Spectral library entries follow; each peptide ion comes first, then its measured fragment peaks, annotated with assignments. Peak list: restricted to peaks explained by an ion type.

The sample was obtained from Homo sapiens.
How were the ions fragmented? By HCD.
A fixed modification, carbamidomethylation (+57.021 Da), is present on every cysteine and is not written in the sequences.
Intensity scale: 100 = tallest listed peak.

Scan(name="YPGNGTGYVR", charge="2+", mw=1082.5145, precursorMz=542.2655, mz_array=[127.087, 136.076, 155.081, 158.093, 175.119, 233.129, 261.124, 269.124, 274.188, 318.144, 326.146, 432.189, 451.728, 452.222, 460.733, 494.272, 533.264, 533.755, 595.321, 652.341, 749.362, 766.385, 806.382, 823.406, 903.432, 920.459], intensity_array=[5, 51, 15, 2, 14, 18, 10, 8, 4, 4, 3, 3, 13, 29, 100, 11, 4, 6, 9, 19, 3, 20, 8, 63, 2, 19], ion=["internal-PG-CO", "Y immonium", "internal-PG", "y1-NH3", "y1", "a2", "b2", "internal-PGN", "y2", "b3", "internal-PGNG", "b4", "y9-H2O++", "y9-NH3++", "y9++", "y4", "parent-H2O++", "parent-NH3++", "y5", "y6", "y7-NH3", "y7", "y8-NH3", "y8", "y9-NH3", "y9"])
Match confidence: almost certain

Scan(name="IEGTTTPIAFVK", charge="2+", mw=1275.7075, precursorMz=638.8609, mz_array=[129.102, 130.086, 147.113, 159.077, 215.139, 243.134, 246.181, 270.108, 282.181, 288.117, 300.155, 383.190, 393.249, 401.202, 429.249, 464.286, 508.792, 528.319, 674.422, 775.469, 876.518, 977.564, 1016.576, 1034.587, 1145.620, 1163.630], intensity_array=[3, 4, 7, 3, 92, 67, 8, 5, 5, 3, 11, 4, 11, 4, 8, 16, 5, 6, 66, 24, 35, 12, 10, 100, 8, 24], ion=["y1-H2O", "y1-NH3", "y1", "internal-GT", "a2", "b2", "y2", "internal-EGT-H2O", "internal-PIA", "internal-EGT", "b3", "b4-H2O", "y3", "b4", "internal-PIAF", "y4", "y10-H2O++", "internal-PIAFV", "y6", "y7", "y8", "y9", "y10-H2O", "y10", "y11-H2O", "y11"])
Match confidence: almost certain

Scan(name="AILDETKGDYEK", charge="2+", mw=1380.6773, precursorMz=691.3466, mz_array=[102.055, 129.102, 130.086, 136.076, 147.113, 157.133, 185.128, 201.123, 229.118, 230.150, 245.076, 258.145, 276.155, 298.212, 413.243, 439.217, 485.229, 542.741, 599.286, 611.267, 655.820, 682.334, 739.354, 840.410, 943.464, 969.447, 1084.479, 1179.560, 1197.559], intensity_array=[4, 49, 25, 36, 49, 100, 70, 13, 18, 6, 5, 6, 6, 5, 5, 19, 4, 19, 57, 21, 4, 4, 14, 22, 14, 17, 46, 6, 44], ion=["E immonium", "y1-H2O", "y1-NH3", "Y immonium", "y1", "a2", "b2", "internal-LD-CO", "internal-LD", "internal-TK", "internal-DE", "y2-H2O", "y2", "b3", "b4", "y3", "y8++", "y9++", "y10++", "y5", "y11++", "parent-H2O++", "y6", "y7", "b9", "y8", "y9", "y10-H2O", "y10"])
Match confidence: almost certain

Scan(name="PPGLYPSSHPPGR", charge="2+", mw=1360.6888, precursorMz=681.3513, mz_array=[136.076, 155.082, 157.108, 167.119, 175.120, 252.135, 268.166, 329.192, 334.178, 337.223, 365.219, 409.217, 417.716, 426.247, 431.229, 499.246, 528.280, 563.304, 632.826, 650.330, 672.344, 672.847, 737.365, 834.422, 936.462, 997.489, 1130.545, 1167.598, 1264.643], intensity_array=[3, 12, 2, 2, 4, 10, 21, 4, 2, 16, 16, 7, 9, 44, 10, 4, 22, 4, 60, 2, 8, 11, 3, 100, 13, 27, 7, 18, 17], ion=["Y immonium", "internal-PG", "y1-H2O", "a2", "y1", "b3", "internal-PGL", "y3", "internal-GLY", "a4", "b4", "y4-NH3", "y8++", "y4", "internal-PGLY", "y9++", "b5", "y5", "y12++", "y6", "parent-H2O++", "parent-NH3++", "y7", "y8", "b9", "y9", "b11", "y11", "y12"])
Match confidence: almost certain

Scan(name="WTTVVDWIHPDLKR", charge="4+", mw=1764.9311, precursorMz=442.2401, mz_array=[110.071, 159.091, 173.128, 175.107, 175.119, 185.091, 201.123, 203.102, 208.652, 213.086, 215.102, 223.155, 235.119, 251.150, 260.138, 270.122, 274.118, 288.133, 302.113, 303.213, 314.692, 350.146, 371.171, 374.215, 383.221, 401.182, 416.297, 437.229, 439.764, 470.238, 531.324, 532.803, 552.256, 590.315, 611.351, 628.376, 639.850, 765.435], intensity_array=[65, 100, 33, 4, 30, 7, 8, 4, 30, 4, 4, 5, 4, 14, 5, 4, 15, 9, 22, 17, 9, 5, 21, 6, 36, 10, 19, 8, 9, 7, 5, 12, 5, 21, 4, 93, 11, 39], ion=["H immonium", "W immonium", "internal-TV-CO", "internal-TT-CO", "y1", "internal-PD-CO", "internal-TV", "internal-TT", "y3++", "internal-PD", "internal-VD", "internal-IH-CO", "internal-HP", "internal-IH", "a2", "b2-H2O", "internal-DW-CO", "b2", "internal-DW", "y2", "y5++", "internal-HPD", "b3-H2O", "y6-H2O++", "y6++", "internal-VDW", "y3", "internal-WIH", "y7++", "b4-H2O", "y4", "y8++", "internal-DWIH", "y9++", "y5-NH3", "y5", "y10++", "y6"])
Match confidence: almost certain

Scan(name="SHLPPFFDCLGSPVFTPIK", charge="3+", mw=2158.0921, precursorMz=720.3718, mz_array=[169.133, 183.149, 197.128, 211.144, 225.098, 263.103, 266.647, 276.065, 338.182, 342.180, 344.197, 357.249, 401.248, 413.714, 423.132, 435.234, 440.286, 458.294, 471.229, 489.252, 532.282, 587.356, 604.275, 605.365, 651.360, 661.338, 679.354, 704.426, 764.303, 783.470, 801.485, 826.419, 888.521, 902.467, 927.532, 941.454, 945.539, 1058.621, 1101.477], intensity_array=[12, 11, 12, 10, 31, 16, 3, 8, 41, 18, 3, 57, 20, 8, 6, 4, 3, 21, 10, 7, 8, 4, 28, 21, 3, 3, 47, 10, 7, 3, 77, 14, 23, 8, 15, 20, 100, 23, 22], ion=["internal-PV-CO", "internal-LP-CO", "internal-PV", "internal-LP", "b2", "internal-FD", "b5++", "internal-DC", "b3", "internal-PPF", "internal-PVF", "y3", "y7++", "b7++", "internal-FDC", "b4", "y4-H2O", "y4", "b8++", "internal-PPFF", "b5", "y5-H2O", "internal-PPFFD", "y5", "a6", "b6-H2O", "b6", "y6", "internal-PPFFDC", "y7-H2O", "y7", "b7", "y8", "y16-H2O++", "y9-H2O", "b8", "y9", "y10", "b9"])
Match confidence: almost certain